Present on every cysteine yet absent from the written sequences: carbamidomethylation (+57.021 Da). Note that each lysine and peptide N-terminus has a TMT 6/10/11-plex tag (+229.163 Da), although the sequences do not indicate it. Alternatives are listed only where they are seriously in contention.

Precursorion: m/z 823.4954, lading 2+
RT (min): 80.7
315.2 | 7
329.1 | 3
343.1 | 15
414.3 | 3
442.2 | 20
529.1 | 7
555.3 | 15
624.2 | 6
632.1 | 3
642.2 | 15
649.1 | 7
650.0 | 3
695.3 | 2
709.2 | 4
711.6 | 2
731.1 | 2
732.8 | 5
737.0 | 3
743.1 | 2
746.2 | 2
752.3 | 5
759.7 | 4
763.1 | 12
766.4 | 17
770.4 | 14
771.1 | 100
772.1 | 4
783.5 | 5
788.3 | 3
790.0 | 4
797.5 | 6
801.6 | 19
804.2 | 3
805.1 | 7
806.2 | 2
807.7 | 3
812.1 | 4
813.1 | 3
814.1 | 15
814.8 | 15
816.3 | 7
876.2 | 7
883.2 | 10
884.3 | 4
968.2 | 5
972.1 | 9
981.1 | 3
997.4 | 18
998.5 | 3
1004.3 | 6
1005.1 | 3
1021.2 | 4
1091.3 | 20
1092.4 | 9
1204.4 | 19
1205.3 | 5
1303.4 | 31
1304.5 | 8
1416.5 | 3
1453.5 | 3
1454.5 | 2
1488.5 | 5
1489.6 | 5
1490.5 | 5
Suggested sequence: IVISQLNPYTLR, probability 0.99
Formula: C73[13C]4H129N18[15N]O20
Calculated monoisotopic mass: 1644.9766 Da
Mass error: -0.2 ppm
Explained intensity: 49%
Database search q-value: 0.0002
Measured neutral mass: 1644.976 Da
Fragment ions: 343.1 = b1, 442.2 = b2, 555.3 = b3, 624.2 = b4-H2O, 632.1 = y5-NH3, 642.2 = b4, 649.1 = y5, 650.0 = y5 iso1, 746.2 = y6-NH3, 752.3 = b5-H2O, 763.1 = y6, 770.4 = b5, 814.1 = p-H2O(2+), 876.2 = y7, 883.2 = b6, 884.3 = b6 iso1, 997.4 = b7, 998.5 = b7 iso1, 1004.3 = y8, 1005.1 = y8 iso1, 1091.3 = y9, 1092.4 = y9 iso1, 1204.4 = y10, 1205.3 = y10 iso1, 1303.4 = y11, 1304.5 = y11 iso1, 1453.5 = b11-H2O

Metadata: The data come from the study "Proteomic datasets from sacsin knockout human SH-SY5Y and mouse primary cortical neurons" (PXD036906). Taxon: Mus musculus. The digestion used trypsin. Fragmentation = CID. Fragments were measured at unit resolution, so match them within 0.5 m/z.